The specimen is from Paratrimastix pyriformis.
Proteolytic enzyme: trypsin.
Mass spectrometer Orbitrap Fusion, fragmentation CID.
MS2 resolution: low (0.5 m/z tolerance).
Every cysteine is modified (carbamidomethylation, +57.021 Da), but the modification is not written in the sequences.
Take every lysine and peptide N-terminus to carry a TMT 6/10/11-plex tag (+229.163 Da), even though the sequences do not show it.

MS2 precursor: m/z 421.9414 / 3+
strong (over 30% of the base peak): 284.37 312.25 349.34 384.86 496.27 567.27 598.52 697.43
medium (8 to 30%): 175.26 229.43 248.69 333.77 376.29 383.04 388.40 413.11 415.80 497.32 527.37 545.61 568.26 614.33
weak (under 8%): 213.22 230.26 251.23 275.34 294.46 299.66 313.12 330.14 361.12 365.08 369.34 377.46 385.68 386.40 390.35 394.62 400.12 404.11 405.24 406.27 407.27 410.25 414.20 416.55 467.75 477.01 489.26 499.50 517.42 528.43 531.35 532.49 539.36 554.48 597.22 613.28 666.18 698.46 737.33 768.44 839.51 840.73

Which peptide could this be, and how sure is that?
LALAVAALHR, confident, 99%

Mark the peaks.
mz,ion
175.26,y(1)
248.69,y(4)²⁺
284.37,y(5)²⁺ or y(8)³⁺
312.25,y(2)
333.77,y(6)²⁺
349.34,b(5)²⁺
369.34,y(7)²⁺
384.86,b(6)²⁺
496.27,y(4)
497.32,y(4) iso1
527.37,b(3)
528.43,b(3) iso1
545.61,b(9)²⁺
567.27,y(5)
568.26,y(5) iso1
598.52,b(4)
697.43,b(5)
698.46,b(5) iso1
737.33,y(7)
768.44,b(6)
839.51,b(7)

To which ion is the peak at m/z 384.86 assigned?
m/z 384.86: b(6)²⁺, the first 6 residues (LALAVA), charge 2+.

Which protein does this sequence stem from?
Phosphatidylinositol 3 (PAPYR_8247, A0ABQ8UB30), residues 910 to 919.

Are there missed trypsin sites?
None.

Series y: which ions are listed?
y1, y2, y4, y5, y6 and y7.